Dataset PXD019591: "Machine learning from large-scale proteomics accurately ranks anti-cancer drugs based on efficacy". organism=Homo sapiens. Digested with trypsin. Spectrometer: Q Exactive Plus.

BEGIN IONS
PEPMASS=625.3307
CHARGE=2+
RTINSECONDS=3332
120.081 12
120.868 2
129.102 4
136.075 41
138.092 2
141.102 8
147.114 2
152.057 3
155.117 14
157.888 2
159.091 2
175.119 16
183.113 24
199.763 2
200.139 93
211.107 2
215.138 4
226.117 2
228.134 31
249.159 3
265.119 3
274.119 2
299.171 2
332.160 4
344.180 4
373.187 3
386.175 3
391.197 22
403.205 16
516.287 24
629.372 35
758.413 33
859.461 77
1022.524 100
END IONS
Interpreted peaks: 175.119 -> y1, 403.205 -> y3, 516.287 -> y4, 629.372 -> y5, 758.413 -> y6, 859.461 -> y7, 1022.524 -> y8, 228.134 -> b2, 391.197 -> b3, 386.175 -> y3-NH3, 211.107 -> b2-NH3, 373.187 -> b3-H2O, 200.139 -> a2, 265.119 -> internal-YT, 344.180 -> internal-TEL, 136.075 -> imm. Y
Shortlist:
1) NLYTELLNNR [99%]
Mods: none
Calculated monoisotopic mass: 1248.6463 Da
Precursor mass error: +0.5 ppm
Bond coverage: 7 of 9
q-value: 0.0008
Protein's organism: Homo sapiens
Cleavage: one end was not made by the enzyme
Order not shown by the fragments: N1-L2